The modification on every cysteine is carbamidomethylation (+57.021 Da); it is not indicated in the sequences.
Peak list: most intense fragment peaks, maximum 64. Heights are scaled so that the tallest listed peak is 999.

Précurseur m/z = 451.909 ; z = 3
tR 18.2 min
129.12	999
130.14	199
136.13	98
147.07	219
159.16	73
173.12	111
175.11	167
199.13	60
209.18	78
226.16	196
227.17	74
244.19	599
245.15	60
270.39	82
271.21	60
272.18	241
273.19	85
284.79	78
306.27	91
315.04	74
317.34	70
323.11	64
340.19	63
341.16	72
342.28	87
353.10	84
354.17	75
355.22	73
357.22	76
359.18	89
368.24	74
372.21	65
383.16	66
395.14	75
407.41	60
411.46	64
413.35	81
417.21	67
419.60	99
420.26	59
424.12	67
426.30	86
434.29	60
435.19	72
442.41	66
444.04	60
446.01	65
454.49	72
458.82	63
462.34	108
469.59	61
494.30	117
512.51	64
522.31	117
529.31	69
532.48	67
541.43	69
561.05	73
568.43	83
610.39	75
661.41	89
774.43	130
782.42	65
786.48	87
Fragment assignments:
- 129.12: y1-H2O
- 244.19: y2
- 147.07: y1
- 226.16: y2-H2O
- 462.34: y9++
- 786.48: y8
- 568.43: b5
- 413.35: b8++ or b4-H2O
- 357.22: y3
- 529.31: y5
- 199.13: b2-NH3
Putative peptide: SKSQHAADTALPK
Estimated confidence: 0.99
Modifications: none
Theoretical neutral mass: 1352.7048 Da
Cleavages seen: 6 of 12
Species: Mus musculus
Precursor neutral mass: 1352.705 Da
Residues the ladder does not order: S1-Q4, A6-D8, T9-A10

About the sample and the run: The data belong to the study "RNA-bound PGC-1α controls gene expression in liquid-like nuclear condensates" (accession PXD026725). The biological material was derived from Mus musculus. Enzyme used for proteolysis: trypsin. Fragment tolerance: 0.5 m/z.